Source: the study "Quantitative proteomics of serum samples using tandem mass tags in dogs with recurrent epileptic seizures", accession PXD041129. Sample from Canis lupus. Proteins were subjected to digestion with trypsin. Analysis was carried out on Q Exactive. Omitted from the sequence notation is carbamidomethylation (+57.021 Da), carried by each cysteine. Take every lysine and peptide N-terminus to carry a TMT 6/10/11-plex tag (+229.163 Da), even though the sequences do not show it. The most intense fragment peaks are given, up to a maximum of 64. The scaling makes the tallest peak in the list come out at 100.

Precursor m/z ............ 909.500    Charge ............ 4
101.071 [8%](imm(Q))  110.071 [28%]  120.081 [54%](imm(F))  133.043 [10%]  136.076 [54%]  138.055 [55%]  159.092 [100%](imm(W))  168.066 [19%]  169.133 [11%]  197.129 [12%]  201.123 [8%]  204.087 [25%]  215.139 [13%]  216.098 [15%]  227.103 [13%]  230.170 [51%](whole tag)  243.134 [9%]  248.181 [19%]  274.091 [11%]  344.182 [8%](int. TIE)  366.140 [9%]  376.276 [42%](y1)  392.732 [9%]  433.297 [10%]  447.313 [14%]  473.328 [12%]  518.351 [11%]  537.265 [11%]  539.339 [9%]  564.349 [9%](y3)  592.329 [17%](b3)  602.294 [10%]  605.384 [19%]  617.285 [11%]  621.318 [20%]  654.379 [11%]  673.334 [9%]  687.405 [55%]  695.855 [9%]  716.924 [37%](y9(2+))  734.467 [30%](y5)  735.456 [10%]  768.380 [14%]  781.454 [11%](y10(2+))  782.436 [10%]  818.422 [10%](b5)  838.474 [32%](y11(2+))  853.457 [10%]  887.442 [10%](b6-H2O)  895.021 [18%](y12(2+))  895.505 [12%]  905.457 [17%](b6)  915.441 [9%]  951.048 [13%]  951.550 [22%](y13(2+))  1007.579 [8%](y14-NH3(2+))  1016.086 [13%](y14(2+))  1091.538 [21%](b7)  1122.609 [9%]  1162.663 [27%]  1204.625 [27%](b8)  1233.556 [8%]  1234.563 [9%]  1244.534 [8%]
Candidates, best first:
1. SQFPESWLWTIEILNEPEKN(deam)GISTK (fairly high)
Elemental formula: C159[13C]12H263N34[15N]3O49
Calculated monoisotopic mass: 3633.9539 Da
Cleavages seen: 14 of 24
Stretches of unproven order: S1-F3, P4-E5, W9-I11, P17-N20, G21-I22, S23-T24